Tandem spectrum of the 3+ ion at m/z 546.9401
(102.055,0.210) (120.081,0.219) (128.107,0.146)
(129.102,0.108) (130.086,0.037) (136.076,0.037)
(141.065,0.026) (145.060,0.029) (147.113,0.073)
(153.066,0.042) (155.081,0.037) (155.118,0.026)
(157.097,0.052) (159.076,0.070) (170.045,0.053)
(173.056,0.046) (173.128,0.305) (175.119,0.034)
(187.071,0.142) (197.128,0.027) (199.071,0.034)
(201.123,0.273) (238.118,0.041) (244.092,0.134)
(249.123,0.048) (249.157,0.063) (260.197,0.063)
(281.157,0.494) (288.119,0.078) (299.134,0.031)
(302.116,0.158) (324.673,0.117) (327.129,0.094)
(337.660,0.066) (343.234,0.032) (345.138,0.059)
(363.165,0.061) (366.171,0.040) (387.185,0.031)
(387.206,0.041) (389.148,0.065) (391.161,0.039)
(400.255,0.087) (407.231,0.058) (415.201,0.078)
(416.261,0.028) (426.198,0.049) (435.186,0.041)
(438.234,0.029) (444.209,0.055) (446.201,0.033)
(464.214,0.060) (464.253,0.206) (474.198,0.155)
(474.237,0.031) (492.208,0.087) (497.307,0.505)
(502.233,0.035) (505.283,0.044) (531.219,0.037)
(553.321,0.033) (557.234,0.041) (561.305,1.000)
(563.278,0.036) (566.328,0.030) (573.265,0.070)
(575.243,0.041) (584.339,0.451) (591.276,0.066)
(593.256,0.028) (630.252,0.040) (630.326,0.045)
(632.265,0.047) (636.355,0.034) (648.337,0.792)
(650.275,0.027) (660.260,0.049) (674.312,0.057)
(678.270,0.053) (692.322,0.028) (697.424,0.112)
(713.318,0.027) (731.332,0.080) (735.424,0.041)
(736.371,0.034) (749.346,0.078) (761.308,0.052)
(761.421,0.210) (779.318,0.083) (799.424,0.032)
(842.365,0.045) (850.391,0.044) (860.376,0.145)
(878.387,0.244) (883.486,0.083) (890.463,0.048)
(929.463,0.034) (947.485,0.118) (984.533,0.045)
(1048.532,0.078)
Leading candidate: VTN[+0.9840]GAFTGEISPGM[+15.9949]IK (95%)
Modifications: deamidation on N3 and oxidation on M14; Molecular formula: C71H115N17O25S; Monoisotopic mass: 1637.7971 Da; Cleavages seen: 12 of 15; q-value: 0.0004; Protein match: Triosephosphate isomerase (TPI1, P60174); Protein positions: 70-85
Labelled peaks:
102.055  imm(E)
120.081  imm(F)
129.102  y1-H2O
130.086  y1-NH3
141.065  int. TG-H2O
145.060  int. N[+0.9840]G-CO
147.113  y1
155.081  int. PG
159.076  int. TG
173.056  int. N[+0.9840]G
173.128  a2
187.071  int. GE
201.123  b2
244.092  int. N[+0.9840]GA
249.123  int. FT
249.157  y5-CH4SO^2+
260.197  y2
281.157  y5^2+
288.119  int. TGE
302.116  int. PGM[+15.9949]
324.673  y6^2+
343.234  y3-CH4SO
345.138  int. TN[+0.9840]GA
387.185  int. GEIS
389.148  int. SPGM[+15.9949]
391.161  int. N[+0.9840]GAF
400.255  y4-CH4SO
407.231  y3
415.201  int. PGM[+15.9949]I
426.198  b5-H2O
435.186  int. FTGE
444.209  b5
464.253  y4
497.307  y5-CH4SO
561.305  y5
563.278  a6
573.265  b6-H2O
584.339  y6-CH4SO
591.276  b6
630.326  y6-H2O
648.337  y6
674.312  b7-H2O
692.322  b7
697.424  y7-CH4SO
731.332  b8-H2O
749.346  b8
761.421  y7
850.391  a9
860.376  b9-H2O
878.387  b9
883.486  y9-CH4SO
890.463  y8
947.485  y9
984.533  y10-CH4SO
1048.532  y10

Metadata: The sample material stems from Homo sapiens. Sample conditions: material: right atrium biopsy; clinical group: mitral valve regurgitation; fraction: 1. Digestion protease: trypsin. Instrument: Q Exactive, HCD.